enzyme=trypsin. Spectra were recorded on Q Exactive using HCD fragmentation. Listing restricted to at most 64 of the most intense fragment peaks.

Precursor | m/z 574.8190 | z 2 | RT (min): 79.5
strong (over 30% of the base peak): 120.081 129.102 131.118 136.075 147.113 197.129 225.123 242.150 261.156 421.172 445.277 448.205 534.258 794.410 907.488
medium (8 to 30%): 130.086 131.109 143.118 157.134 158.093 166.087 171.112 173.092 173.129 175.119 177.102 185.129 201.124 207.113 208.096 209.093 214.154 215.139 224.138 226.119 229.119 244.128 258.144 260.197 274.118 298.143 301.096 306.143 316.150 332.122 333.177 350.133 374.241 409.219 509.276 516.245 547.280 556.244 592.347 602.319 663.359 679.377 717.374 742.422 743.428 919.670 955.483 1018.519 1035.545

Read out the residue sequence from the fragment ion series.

The 2+ precursor at m/z 574.8190 corresponds to a neutral mass of 1147.623 Da.

y ladder (C-terminus first), start = water + proton (19.018):
y1 147.113: +128.095 = K
y2 261.156: +114.043 = N
y3 374.241: +113.085 = L/I
y4 445.277: +71.036 = A
y5 592.347: +147.070 = F
y6 679.377: +87.030 = S
y7 794.410: +115.033 = D
y8 907.488: +113.078 = L/I
y9 1035.545: +128.057 = Q
End of the y ladder to MH+: 113.09 = L/I

For the matched peptide, IQLDSFALNK, the calculated mass is 1147.624 Da. Telling L from I takes more than these masses.

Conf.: 0.99
Marked peaks: 129.102 is y1-H2O; 242.150 is b2; 120.081 is imm F; 225.123 is b2-NH3; 261.156 is y2; 907.488 is y8; 147.113 is y1; 421.172 is internal-DSFA; 794.410 is y7; 445.277 is y4; 374.241 is y3; 679.377 is y6; 130.086 is y1-NH3; 244.128 is y2-NH3; 306.143 is internal-SFA; 1018.519 is y9-NH3; 592.347 is y5; 509.276 is y9-H2O++; 350.133 is internal-DSF; 201.124 is internal-LD-CO; 214.154 is a2; 1035.545 is y9; 224.138 is b2-H2O; 298.143 is internal-LDS-H2O; 185.129 is internal-AL; 229.119 is internal-LD; 157.134 is internal-AL-CO; 332.122 is internal-DSF-H2O; 316.150 is internal-LDS